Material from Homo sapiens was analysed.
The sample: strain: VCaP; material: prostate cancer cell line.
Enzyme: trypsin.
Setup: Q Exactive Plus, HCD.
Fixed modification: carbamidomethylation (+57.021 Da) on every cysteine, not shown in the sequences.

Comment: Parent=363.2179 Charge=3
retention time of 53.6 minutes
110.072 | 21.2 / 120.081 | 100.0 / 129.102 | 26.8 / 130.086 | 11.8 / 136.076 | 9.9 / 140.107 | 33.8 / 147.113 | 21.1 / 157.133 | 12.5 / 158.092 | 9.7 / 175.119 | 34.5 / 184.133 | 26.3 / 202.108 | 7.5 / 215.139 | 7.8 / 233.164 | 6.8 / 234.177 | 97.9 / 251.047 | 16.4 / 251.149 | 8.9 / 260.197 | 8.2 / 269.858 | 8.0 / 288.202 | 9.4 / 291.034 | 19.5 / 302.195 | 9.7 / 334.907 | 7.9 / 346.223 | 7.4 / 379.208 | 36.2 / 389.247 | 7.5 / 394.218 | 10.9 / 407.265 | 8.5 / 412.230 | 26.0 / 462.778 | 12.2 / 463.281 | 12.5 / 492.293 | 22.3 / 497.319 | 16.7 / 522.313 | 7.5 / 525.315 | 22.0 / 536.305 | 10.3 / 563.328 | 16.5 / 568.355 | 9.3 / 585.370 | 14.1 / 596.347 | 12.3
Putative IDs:
1. RAPSIALGFR (prob. 99%)
Monoisotopic mass: 1086.6298 Da
Cleavages seen: 5 of 9
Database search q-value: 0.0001
Taxon: Homo sapiens
Observed mass: 1086.632 Da
Peak labels:
- y1, 175.119
- y3, 379.208
- y4, 492.293
- y5, 563.328
- b4, 412.230
- b5, 525.315
- b6, 596.347
- y1-NH3, 158.092
- b4-H2O, 394.218
- a5, 497.319
- a6, 568.355
- imm. F, 120.081